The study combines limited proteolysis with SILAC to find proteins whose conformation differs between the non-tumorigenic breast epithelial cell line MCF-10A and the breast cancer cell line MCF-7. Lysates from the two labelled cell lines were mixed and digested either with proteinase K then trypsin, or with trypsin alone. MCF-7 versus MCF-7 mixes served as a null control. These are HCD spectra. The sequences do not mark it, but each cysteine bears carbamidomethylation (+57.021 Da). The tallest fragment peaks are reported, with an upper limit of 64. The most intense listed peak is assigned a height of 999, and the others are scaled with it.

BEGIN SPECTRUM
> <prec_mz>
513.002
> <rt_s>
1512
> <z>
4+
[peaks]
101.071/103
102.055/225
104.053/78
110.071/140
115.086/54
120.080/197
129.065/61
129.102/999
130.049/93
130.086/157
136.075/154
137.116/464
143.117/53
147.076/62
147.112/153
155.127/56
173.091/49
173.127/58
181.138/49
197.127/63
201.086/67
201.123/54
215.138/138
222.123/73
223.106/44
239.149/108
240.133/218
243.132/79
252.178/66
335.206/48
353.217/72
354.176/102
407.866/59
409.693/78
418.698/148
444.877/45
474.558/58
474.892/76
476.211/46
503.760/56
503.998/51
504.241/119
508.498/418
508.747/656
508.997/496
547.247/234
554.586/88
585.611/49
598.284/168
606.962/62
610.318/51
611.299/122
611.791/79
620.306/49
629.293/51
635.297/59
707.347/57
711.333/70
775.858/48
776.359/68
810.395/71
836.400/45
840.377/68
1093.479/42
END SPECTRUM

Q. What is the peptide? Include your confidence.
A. QKLEEAEKAADESERGMK (prob. 0.99)

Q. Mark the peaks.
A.
  147.11 y1+
  620.31 y5+
  707.35 y6+
  354.18 y6++
  836.40 y7+
  418.70 y7++
  476.21 y8++
  1093.48 y10+
  547.25 y10++
  611.30 y11++
  407.87 y11+++
  711.33 y13++
  474.56 y13+++
  775.86 y14++
  840.38 y15++
  598.28 y16+++
  129.10 y1-H2O+
  130.09 y1-NH3+
  409.69 y7-H2O++
  239.15 b2-H2O+
  240.13 b2-NH3+
  120.08 b2-H2O++
  353.22 b3-NH3+
  610.32 b5-H2O+
  810.40 b7-H2O+
  101.07 a1+
  508.50 p-H2O++++
  508.75 p-NH3++++
  173.09 internal EA-CO
  201.09 internal EA
  215.14 internal LE-CO
  243.13 internal LE
  102.06 E immonium
  104.05 M immonium
  474.89 y13+++ 13C
  509.00 p-NH3++++ 13C
  776.36 y14++ 13C

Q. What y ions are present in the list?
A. y1, y5, y6, y7, y8, y10, y11, y13, y14, y15 and y16.

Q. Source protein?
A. Tropomyosin beta chain (TPM2, P07951), residues 111 to 128 (shared; other genes: 3).

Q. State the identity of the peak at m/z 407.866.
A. That peak, m/z 407.866, is y11+++: the last 11 residues (KAADESERGMK), charge 3+.